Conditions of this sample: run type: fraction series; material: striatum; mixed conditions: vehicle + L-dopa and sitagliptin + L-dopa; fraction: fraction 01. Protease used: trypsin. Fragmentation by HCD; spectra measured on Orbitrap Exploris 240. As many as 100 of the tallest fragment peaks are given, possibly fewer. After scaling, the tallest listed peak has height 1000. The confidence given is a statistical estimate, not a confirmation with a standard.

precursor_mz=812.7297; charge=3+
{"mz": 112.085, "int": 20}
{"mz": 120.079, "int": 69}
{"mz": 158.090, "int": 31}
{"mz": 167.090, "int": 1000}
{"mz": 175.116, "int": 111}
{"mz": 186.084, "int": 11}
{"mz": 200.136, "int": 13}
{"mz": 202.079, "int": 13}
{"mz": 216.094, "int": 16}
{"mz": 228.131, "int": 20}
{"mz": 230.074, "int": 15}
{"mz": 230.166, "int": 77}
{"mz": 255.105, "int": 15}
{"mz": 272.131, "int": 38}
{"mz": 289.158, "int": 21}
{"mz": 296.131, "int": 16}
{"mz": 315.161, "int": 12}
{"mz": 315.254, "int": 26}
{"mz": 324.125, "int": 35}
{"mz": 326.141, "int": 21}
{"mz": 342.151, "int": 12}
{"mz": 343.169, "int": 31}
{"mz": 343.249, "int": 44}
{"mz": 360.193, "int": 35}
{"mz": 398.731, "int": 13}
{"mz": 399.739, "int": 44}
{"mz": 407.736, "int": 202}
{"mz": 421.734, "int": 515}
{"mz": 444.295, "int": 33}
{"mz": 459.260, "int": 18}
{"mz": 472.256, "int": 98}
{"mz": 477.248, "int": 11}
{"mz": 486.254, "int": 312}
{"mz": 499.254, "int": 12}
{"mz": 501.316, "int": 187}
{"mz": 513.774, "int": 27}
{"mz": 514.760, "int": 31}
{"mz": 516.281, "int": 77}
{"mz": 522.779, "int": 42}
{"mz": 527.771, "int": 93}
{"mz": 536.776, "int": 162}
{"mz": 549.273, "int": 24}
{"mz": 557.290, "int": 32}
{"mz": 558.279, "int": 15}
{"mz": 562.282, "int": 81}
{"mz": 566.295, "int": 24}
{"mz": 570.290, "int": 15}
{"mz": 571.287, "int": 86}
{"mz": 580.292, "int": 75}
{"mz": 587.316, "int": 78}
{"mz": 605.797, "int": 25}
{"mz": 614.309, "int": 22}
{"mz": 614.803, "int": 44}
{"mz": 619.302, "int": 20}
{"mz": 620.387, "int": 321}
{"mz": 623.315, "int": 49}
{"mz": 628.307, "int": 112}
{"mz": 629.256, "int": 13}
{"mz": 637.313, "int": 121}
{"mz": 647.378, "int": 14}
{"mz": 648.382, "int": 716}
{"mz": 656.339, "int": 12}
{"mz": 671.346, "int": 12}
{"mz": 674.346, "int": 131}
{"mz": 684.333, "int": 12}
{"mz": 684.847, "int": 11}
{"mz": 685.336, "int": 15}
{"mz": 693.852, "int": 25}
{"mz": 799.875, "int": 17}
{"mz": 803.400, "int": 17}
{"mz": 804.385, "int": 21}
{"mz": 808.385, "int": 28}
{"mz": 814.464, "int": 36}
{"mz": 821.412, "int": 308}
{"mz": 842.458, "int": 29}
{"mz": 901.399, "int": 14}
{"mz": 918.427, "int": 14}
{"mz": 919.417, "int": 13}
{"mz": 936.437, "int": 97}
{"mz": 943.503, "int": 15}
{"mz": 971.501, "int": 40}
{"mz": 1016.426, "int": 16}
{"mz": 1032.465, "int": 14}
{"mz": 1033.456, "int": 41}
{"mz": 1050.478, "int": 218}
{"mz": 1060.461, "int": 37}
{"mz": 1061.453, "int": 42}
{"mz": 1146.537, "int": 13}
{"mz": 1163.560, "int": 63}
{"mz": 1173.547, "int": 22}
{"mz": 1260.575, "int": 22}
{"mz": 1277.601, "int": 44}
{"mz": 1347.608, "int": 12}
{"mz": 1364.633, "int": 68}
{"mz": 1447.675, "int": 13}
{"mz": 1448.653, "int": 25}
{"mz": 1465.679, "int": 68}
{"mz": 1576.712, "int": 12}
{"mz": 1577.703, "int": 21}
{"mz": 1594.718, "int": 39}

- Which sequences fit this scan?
  (tmt)-LTGFH(cam)ETSNINDFSAGVANR (high)

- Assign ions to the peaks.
  175.116 is y1 +R | 289.158 is y2 +N | 360.193 is y3 +A | 459.260 is y4 +V | 516.281 is y5 +G | 587.316 is y6 +A | 674.346 is y7 +S | 821.412 is y8 +F | 936.437 is y9 +D | 1050.478 is y10 +N | 1163.560 is y11 +I | 1277.601 is y12 +N | 1364.633 is y13 +S | 1465.679 is y14 +T | 1594.718 is y15 +E | 343.249 is b1 +(tmt)-L | 444.295 is b2 +T | 501.316 is b3 +G | 648.382 is b4 +F | 842.458 is b5 +H(cam) | 421.734 is b5(2+) | 971.501 is b6 +E | 486.254 is b6(2+) | 536.776 is b7(2+) +T | 580.292 is b8(2+) +S | 637.313 is b9(2+) +N | 693.852 is b10(2+) +I | 808.385 is b12(2+) +ND | 158.090 is y1-NH3 | 272.131 is y2-NH3 | 343.169 is y3-NH3 | 499.254 is y5-NH3 | 570.290 is y6-NH3 | 656.339 is y7-H2O | 803.400 is y8-H2O | 804.385 is y8-NH3 | 918.427 is y9-H2O | 919.417 is y9-NH3 | 1032.465 is y10-H2O | 1033.456 is y10-NH3 | 1146.537 is y11-NH3 | 1260.575 is y12-NH3 | 1347.608 is y13-NH3 | 1447.675 is y14-H2O | 1448.653 is y14-NH3 | 1576.712 is y15-H2O | 1577.703 is y15-NH3 | 477.248 is b6-H2O(2+) | 527.771 is b7-H2O(2+) | 571.287 is b8-H2O(2+) | 628.307 is b9-H2O(2+) | 684.847 is b10-H2O(2+) | 685.336 is b10-NH3(2+) | 799.875 is b12-NH3(2+) | 315.254 is a1 | 620.387 is a4 | 814.464 is a5 | 943.503 is a6 | 186.084 is internal AN | 200.136 is internal NI-CO | 202.079 is internal SN | 216.094 is internal SAG | 228.131 is internal NI | 230.074 is internal ND | 296.131 is internal H(cam)E-CO | 315.161 is internal SNI | 324.125 is internal H(cam)E | 342.151 is internal FH(cam) | 112.085 is imm. R-NH3 | 120.079 is imm. F | 230.166 is cleaved tag

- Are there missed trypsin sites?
  No.

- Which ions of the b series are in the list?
  b1, b2, b3, b4, b5, b6, b7, b8, b9, b10 and b12.